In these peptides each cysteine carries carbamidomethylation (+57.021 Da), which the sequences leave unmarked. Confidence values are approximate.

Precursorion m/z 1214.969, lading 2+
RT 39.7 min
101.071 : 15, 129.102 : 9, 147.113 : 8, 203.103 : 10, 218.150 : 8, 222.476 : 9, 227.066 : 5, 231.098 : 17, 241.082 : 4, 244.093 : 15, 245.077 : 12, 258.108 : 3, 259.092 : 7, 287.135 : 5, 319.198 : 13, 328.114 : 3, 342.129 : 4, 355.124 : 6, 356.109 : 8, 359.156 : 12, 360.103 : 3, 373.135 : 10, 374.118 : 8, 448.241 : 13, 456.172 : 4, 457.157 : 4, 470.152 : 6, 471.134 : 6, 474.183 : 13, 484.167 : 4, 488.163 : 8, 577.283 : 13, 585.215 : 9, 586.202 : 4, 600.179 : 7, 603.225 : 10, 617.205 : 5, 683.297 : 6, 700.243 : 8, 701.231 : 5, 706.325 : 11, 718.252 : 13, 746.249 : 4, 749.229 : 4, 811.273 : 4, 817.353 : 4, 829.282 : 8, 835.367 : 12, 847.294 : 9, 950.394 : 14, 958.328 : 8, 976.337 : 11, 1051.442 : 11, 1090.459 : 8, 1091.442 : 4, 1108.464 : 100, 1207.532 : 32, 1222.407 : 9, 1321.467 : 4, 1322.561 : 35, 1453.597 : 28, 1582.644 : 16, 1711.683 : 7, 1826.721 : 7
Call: TEQDEDEEMDVGTDEEEETAK
Conf.: firm
Modified residues: none | Calculated monoisotopic mass: 2427.9231 Da | Matched intensity: 91% | Species: Homo sapiens
Assigned peaks:
101.071 : 15 (immonium Q), 129.102 : 9 (y1-18), 147.113 : 8 (y1), 203.103 : 10 (a2), 218.150 : 8 (y2), 222.476 : 9 (?), 227.066 : 5 (int. DE-18), 231.098 : 17 (b2), 241.082 : 4 (int. EE-18), 244.093 : 15 (int. QD), 245.077 : 12 (int. DE), 258.108 : 3 (int. EQ), 259.092 : 7 (int. EE), 287.135 : 5 (?), 319.198 : 13 (y3), 328.114 : 3 (?), 342.129 : 4 (b3-17), 355.124 : 6 (int. EQD-18), 356.109 : 8 (int. EDE-18), 359.156 : 12 (b3), 360.103 : 3 (int. DED), 373.135 : 10 (int. EQD), 374.118 : 8 (int. EDE), 448.241 : 13 (y4), 456.172 : 4 (b4-18), 457.157 : 4 (b4-17), 470.152 : 6 (?), 471.134 : 6 (?), 474.183 : 13 (b4), 484.167 : 4 (?), 488.163 : 8 (int. QDED), 577.283 : 13 (y5), 585.215 : 9 (b5-18), 586.202 : 4 (b5-17), 600.179 : 7 (?), 603.225 : 10 (b5), 617.205 : 5 (?), 683.297 : 6 (?), 700.243 : 8 (b6-18), 701.231 : 5 (b6-17), 706.325 : 11 (y6), 718.252 : 13 (b6), 746.249 : 4 (?), 749.229 : 4 (?), 811.273 : 4 (?), 817.353 : 4 (y7-18), 829.282 : 8 (b7-18), 835.367 : 12 (y7), 847.294 : 9 (b7), 950.394 : 14 (y8), 958.328 : 8 (b8-18), 976.337 : 11 (b8), 1051.442 : 11 (y9), 1090.459 : 8 (y10-18), 1091.442 : 4 (y10-17), 1108.464 : 100 (y10), 1207.532 : 32 (y11), 1222.407 : 9 (b10), 1321.467 : 4 (b11), 1322.561 : 35 (y12), 1453.597 : 28 (y13), 1582.644 : 16 (y14), 1711.683 : 7 (y15), 1826.721 : 7 (y16)

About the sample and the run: Material from Homo sapiens was analysed. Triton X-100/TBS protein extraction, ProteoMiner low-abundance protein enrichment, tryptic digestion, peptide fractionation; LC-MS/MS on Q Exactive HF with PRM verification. The sample: material: bladder tissue; method: LC-MS/MS, Q Exactive HF. The data were collected using HCD fragmentation.